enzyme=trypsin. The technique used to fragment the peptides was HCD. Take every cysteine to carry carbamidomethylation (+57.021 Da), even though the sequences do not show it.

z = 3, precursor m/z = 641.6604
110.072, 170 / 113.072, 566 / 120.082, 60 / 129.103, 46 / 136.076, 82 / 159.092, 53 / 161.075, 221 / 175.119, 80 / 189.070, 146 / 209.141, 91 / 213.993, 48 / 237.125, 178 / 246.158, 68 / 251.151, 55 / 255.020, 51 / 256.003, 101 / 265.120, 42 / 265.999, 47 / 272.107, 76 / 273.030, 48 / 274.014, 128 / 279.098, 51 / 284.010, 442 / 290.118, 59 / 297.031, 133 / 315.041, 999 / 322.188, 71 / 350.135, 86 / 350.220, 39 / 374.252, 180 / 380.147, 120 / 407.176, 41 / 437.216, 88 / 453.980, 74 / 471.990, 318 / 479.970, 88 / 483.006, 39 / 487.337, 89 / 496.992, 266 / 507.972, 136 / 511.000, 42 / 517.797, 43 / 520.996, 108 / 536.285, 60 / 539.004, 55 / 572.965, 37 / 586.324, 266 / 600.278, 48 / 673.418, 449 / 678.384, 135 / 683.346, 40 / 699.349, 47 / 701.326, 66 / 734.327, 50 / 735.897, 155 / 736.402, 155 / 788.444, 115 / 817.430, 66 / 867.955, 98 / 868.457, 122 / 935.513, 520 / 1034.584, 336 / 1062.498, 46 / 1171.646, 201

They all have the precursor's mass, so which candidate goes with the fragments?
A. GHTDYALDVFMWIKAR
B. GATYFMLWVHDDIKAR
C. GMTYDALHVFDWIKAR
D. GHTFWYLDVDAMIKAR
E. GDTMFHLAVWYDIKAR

Choice C, GMTYDALHVFDWIKAR. Matches among the b and y ions: 5 for A, 4 for B, 17 for C, 4 for D and 4 for E.

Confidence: very high
Matched peaks: 935.51 = y7; 673.42 = y5; 1034.58 = y8; 586.32 = y9(2+); 161.08 = a2; 1171.65 = y9; 374.25 = y3; 237.13 = internal-TY-28; 110.07 = imm H; 735.90 = y12(2+); 736.40 = y12(2+) M+1; 189.07 = b2; 678.38 = y11(2+); 868.46 = y14(2+) M+1; 380.15 = internal-TYD; 788.44 = y6; 867.96 = y14(2+); 487.34 = y4; 437.22 = internal-DALH; 350.14 = internal-YDA; 136.08 = imm Y; 175.12 = y1; 272.11 = b3-18; 322.19 = internal-ALH; 246.16 = y2; 817.43 = y13(2+); 120.08 = imm F; 290.12 = b3; 251.15 = internal-LH; 159.09 = imm W; 279.10 = internal-YD; 734.33 = b7-18; 517.80 = y8(2+); 265.12 = internal-TY; 350.22 = internal-LHV